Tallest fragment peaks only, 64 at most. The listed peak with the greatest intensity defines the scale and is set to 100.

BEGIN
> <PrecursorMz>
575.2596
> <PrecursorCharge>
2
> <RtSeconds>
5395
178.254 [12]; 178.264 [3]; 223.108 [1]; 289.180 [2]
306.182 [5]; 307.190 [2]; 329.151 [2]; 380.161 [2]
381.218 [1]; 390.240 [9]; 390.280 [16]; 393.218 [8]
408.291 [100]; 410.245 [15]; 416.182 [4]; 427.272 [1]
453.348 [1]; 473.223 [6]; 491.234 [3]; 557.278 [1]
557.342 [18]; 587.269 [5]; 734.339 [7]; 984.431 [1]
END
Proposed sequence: DETQIFSYF (probable)
Modified residues: none | Calculated mass: 1148.5026 Da | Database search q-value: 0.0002 | Protein match: MKI67 FHA domain-interacting nucleolar phosphoprotein (NIFK, Q9BYG3) | Organism: Homo sapiens | Order not fixed by the main ion series: D1-I5
Peak identities: y2+ = 329.151, y3+ = 416.182, b5+ = 587.269, b6+ = 734.339, b8+ = 984.431

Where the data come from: The biological material was derived from Homo sapiens. The sample: material: brain tumor tissue; clinical group: medulloblastoma; extract: HLA class I immunoprecipitation (W6/32). Data were acquired on peptides that had not been treated with a protease. Spectra were acquired by CID fragmentation; the instrument was Orbitrap Fusion Lumos.